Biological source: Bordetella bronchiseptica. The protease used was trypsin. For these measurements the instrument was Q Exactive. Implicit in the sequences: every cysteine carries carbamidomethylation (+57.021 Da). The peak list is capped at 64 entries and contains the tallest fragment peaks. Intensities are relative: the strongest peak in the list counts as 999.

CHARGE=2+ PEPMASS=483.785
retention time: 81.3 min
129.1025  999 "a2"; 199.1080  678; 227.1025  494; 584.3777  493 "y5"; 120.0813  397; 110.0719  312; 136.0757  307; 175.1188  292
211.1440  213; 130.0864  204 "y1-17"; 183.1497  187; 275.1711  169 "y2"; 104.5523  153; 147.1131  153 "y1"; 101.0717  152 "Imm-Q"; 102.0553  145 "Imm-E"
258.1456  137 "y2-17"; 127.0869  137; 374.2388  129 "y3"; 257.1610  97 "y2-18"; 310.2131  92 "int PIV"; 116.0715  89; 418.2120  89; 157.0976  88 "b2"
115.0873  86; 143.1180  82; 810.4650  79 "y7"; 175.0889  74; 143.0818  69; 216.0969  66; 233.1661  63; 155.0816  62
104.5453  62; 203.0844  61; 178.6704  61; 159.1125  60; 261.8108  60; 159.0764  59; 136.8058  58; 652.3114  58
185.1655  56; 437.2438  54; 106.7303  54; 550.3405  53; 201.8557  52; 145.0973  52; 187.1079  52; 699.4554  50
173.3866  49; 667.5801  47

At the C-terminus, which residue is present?
Lysine, symbol K.

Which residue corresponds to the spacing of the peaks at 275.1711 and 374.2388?
A difference of 99.0677 is observed; it matches valine (V), residue mass 99.0684.

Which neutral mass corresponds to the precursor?
The expression (m/z − 1.00728) × 2 evaluates to 965.555 Da.

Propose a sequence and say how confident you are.
GVPEPIVQK [99%]